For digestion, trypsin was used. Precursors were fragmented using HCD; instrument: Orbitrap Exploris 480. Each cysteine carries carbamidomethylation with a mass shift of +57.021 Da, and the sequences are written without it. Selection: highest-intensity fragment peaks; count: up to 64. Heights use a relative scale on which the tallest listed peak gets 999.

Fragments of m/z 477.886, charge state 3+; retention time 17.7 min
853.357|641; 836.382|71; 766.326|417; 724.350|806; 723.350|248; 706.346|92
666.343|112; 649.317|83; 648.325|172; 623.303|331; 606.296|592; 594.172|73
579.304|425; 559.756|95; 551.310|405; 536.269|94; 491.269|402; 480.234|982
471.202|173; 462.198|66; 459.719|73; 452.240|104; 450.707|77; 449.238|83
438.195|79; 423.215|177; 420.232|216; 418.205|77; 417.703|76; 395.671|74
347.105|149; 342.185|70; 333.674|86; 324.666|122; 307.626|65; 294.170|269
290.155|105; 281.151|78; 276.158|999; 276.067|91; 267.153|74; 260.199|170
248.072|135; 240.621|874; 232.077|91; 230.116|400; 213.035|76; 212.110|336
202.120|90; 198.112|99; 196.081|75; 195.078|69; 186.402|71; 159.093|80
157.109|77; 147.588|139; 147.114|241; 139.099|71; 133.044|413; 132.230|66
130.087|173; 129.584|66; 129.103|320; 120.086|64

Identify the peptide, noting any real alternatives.
RHEGVSCDACLK - 99%

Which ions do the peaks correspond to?
129.10 y1-H2O, 130.09 y1-NH3, 133.04 Imm-C(cam), 147.11 y1, 147.59 b2 2+, 212.11 b3 2+, 232.08 int AC, 240.62 b4 2+, 248.07 int SC, 260.20 y2, 276.07 int CD, 276.16 b2-H2O, 281.15 b5-H2O 2+, 290.16 b5 2+, 294.17 b2, 324.67 b6-H2O 2+, 333.67 b6 2+, 347.11 int CDA, 420.23 y3, 423.22 b3, 452.24 a4, 462.20 b8-H2O 2+, 471.20 b8 2+, 480.23 b4, 491.27 y4, 551.31 a5, 579.30 b5, 606.30 y5, 648.33 b6-H2O, 649.32 b6-NH3, 666.34 b6, 766.33 y6, 853.36 y7

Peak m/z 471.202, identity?
The ion b8 2+ gives the peak at m/z 471.202; it corresponds to the first 8 residues (RHEGVSCD), charge 2+.

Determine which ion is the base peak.
m/z 276.158 is b2-H2O: the first 2 residues (RH), charge 1+ after loss of water.